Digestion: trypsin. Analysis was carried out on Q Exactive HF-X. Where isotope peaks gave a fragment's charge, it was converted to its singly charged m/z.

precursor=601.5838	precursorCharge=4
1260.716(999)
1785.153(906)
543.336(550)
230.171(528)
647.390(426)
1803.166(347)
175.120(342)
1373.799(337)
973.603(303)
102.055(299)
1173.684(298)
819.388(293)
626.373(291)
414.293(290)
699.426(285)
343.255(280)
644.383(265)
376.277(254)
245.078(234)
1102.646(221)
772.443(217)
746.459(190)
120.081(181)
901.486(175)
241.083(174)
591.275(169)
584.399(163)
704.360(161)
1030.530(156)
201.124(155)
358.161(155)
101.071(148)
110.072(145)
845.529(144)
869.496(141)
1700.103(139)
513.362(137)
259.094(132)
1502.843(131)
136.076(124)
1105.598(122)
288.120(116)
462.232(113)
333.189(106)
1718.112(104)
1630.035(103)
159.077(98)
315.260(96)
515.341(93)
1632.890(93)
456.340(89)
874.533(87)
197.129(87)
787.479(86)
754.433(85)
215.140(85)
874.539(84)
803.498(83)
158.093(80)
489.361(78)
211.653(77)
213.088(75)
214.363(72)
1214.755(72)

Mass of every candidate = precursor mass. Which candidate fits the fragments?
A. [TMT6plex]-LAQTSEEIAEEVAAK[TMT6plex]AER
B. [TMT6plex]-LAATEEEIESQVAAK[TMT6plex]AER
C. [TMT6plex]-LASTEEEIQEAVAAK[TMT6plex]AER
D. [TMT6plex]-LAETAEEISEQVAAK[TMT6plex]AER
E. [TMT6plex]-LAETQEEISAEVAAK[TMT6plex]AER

Which one? E, [TMT6plex]-LAETQEEISAEVAAK[TMT6plex]AER. Count the b and y ions that match: 7 for A, 6 for B, 9 for C, 8 for D and 16 for E.

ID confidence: near certain
Explained peaks:
m/z 175.12: y1
m/z 803.50: y5
m/z 874.53: y6
m/z 973.60: y7
m/z 1102.65: y8
m/z 1173.68: y9
m/z 1260.72: y10
m/z 1373.80: y11
m/z 1502.84: y12
m/z 343.26: b1
m/z 414.29: b2
m/z 543.34: b3
m/z 644.38: b4
m/z 772.44: b5
m/z 901.49: b6
m/z 1030.53: b7
m/z 158.09: y1-NH3
m/z 626.37: b4-H2O
m/z 754.43: b5-H2O
m/z 315.26: a1
m/z 515.34: a3
m/z 159.08: int. SA
m/z 201.12: int. IS
m/z 241.08: int. EE-H2O
m/z 259.09: int. EE
m/z 288.12: int. SAE
m/z 101.07: immonium Q
m/z 102.06: immonium E
m/z 230.17: intact tag